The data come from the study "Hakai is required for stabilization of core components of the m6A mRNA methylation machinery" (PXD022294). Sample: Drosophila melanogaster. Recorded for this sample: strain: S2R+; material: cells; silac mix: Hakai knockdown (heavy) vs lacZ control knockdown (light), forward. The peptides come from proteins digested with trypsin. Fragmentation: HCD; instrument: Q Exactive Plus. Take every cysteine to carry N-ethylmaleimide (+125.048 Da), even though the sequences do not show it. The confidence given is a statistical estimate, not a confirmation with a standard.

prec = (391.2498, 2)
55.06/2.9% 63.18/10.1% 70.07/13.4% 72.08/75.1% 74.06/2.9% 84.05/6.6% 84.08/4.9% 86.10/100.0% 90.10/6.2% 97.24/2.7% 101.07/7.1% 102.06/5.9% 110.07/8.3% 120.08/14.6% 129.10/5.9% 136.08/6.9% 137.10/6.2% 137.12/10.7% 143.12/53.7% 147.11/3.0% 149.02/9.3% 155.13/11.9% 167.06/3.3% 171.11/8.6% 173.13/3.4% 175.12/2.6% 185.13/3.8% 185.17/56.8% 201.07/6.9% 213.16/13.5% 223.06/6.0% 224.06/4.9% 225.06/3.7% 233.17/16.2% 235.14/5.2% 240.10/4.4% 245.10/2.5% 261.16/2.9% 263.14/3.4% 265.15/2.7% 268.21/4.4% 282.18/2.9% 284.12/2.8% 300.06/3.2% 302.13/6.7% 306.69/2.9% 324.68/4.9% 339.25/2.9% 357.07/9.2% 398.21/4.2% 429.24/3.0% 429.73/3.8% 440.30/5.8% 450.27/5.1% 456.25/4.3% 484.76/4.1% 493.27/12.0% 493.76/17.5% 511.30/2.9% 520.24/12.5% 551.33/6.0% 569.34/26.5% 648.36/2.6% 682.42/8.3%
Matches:
- VIETAIK[Label:13C(6)15N(2)] (95%)
Formula: C29[13C]6H64N6[15N]2O11
Monoisotopic mass: 780.4837 Da
Share of listed intensity explained: 52%
Taxon: Drosophila melanogaster
Measured neutral mass: 780.485 Da
Interpreted peaks:
55.06/2.9%(none) 63.18/10.1%(none) 70.07/13.4%(none) 72.08/75.1%(imm. V) 74.06/2.9%(imm. T) 84.05/6.6%(imm. E-H2O) 84.08/4.9%(none) 86.10/100.0%(imm. L/I) 90.10/6.2%(none) 97.24/2.7%(none) 101.07/7.1%(none) 102.06/5.9%(imm. E) 110.07/8.3%(none) 120.08/14.6%(none) 129.10/5.9%(none) 136.08/6.9%(none) 137.10/6.2%(none) 137.12/10.7%(y1-H2O) 143.12/53.7%(none) 147.11/3.0%(none) 149.02/9.3%(none) 155.13/11.9%(y1) 167.06/3.3%(none) 171.11/8.6%(none) 173.13/3.4%(none) 175.12/2.6%(none) 185.13/3.8%(int. AI) 185.17/56.8%(a2) 201.07/6.9%(none) 213.16/13.5%(b2) 223.06/6.0%(none) 224.06/4.9%(none) 225.06/3.7%(none) 233.17/16.2%(none) 235.14/5.2%(none) 240.10/4.4%(none) 245.10/2.5%(none) 261.16/2.9%(none) 263.14/3.4%(none) 265.15/2.7%(none) 268.21/4.4%(y2) 282.18/2.9%(none) 284.12/2.8%(int. ETA-H2O) 300.06/3.2%(none) 302.13/6.7%(int. ETA) 306.69/2.9%(none) 324.68/4.9%(none) 339.25/2.9%(y3) 357.07/9.2%(none) 398.21/4.2%(none) 429.24/3.0%(none) 429.73/3.8%(none) 440.30/5.8%(y4) 450.27/5.1%(none) 456.25/4.3%(none) 484.76/4.1%(none) 493.27/12.0%(none) 493.76/17.5%(none) 511.30/2.9%(none) 520.24/12.5%(none) 551.33/6.0%(y5-H2O) 569.34/26.5%(y5) 648.36/2.6%(none) 682.42/8.3%(y6)